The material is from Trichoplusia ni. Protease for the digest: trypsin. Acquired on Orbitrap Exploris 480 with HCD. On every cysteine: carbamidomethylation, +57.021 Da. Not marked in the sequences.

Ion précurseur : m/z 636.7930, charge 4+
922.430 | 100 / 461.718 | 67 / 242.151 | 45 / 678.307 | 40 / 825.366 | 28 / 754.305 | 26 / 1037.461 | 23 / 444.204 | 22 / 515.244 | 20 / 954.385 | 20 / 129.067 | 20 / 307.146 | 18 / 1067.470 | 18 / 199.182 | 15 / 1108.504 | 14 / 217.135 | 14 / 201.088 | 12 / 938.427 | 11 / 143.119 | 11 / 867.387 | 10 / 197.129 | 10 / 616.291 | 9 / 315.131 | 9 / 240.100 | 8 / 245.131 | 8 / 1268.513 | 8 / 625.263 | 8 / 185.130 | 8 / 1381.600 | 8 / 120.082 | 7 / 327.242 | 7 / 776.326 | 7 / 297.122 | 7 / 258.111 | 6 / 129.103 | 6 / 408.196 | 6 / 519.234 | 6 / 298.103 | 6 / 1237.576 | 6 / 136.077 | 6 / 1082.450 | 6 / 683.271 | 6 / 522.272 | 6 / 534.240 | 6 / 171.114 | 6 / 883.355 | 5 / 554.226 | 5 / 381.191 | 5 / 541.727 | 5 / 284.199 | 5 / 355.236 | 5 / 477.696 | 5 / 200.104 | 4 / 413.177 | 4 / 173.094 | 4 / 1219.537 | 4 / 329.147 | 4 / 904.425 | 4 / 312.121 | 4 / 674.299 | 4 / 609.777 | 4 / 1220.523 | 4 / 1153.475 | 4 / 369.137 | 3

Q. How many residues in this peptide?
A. 23 amino acid residues.

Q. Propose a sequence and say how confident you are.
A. AGLLAEAHSEEAEQADPFYAHCK (high)

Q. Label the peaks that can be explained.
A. y7 (922.43); y7(2+) (461.72); b3 (242.15); y5 (678.31); y8 (1037.46); y3 (444.20); y4 (515.24); b2 (129.07); y2 (307.15); y9 (1108.50); PF-CO internal (217.14); AE internal (201.09); GL-CO internal (143.12); PFYAH internal (616.29); QAD internal (315.13); EQ-H2O internal (240.10); PF internal (245.13); LA internal (185.13); imm. F (120.08); a4 (327.24); PFYAHC internal (776.33); EQ internal (258.11); y1-H2O (129.10); PFY internal (408.20); y8(2+) (519.23); imm. Y (136.08); GL internal (171.11); GLL internal (284.20); b4 (355.24); QA internal (200.10); AE-CO internal (173.09); y10-NH3 (1219.54); AEQ internal (329.15); y11-H2O(2+) (674.30); y10-H2O(2+) (609.78); AHC internal (369.14)

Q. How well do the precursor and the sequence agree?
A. Compared with the calculated m/z (636.7920), the error amounts to +1.6 ppm.

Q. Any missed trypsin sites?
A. No missed sites.

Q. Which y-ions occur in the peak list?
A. y2, y3, y4, y5, y7, y8 and y9.

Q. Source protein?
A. PHD finger protein 14 isoform X1 (LOC113500783, A0A7E5WAL0), residues 271 to 293.